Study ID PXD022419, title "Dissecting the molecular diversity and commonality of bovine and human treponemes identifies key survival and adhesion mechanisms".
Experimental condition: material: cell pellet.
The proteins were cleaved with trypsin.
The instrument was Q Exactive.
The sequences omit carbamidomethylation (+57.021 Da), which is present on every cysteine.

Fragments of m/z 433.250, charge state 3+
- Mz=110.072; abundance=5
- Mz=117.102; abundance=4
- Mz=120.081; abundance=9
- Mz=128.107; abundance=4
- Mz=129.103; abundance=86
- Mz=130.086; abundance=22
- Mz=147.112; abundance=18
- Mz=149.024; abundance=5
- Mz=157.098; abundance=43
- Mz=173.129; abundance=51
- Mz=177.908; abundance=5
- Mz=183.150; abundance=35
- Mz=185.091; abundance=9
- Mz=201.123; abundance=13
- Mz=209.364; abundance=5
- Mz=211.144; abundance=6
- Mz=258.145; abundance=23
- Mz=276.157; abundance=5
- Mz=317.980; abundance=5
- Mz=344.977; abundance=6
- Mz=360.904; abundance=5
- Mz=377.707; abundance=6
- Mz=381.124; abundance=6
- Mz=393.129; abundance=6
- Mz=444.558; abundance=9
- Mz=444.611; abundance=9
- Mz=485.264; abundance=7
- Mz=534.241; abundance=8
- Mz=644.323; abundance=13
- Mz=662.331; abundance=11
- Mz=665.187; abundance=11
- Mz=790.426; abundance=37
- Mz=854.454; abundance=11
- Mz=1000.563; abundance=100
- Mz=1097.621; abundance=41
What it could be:
- ISPPIKKEEEK | 0.99
Mods: none
Molecular formula: C58H100N14O19
Matched intensity: 82%
Backbone bonds with an ion: 7 of 10
Source protein: Putative peptidase (ygeY, A0A0B7GUD4)
Stretches of unproven order: I1-S2, P4-I5
Peak labels: 1000.563 = y(8), 129.103 = y(1)-H2O, 173.129 = a(2), 157.098 = int(SP-CO), 1097.621 = y(9), 790.426 = y(6), 183.150 = int(PI-CO), 258.145 = y(2)-H2O, 130.086 = y(1)-NH3, 147.112 = y(1), 644.323 = y(5)-H2O, 201.123 = b(2), 662.331 = y(5), 185.091 = int(SP), 534.241 = y(4), 211.144 = int(PI), 276.157 = y(2)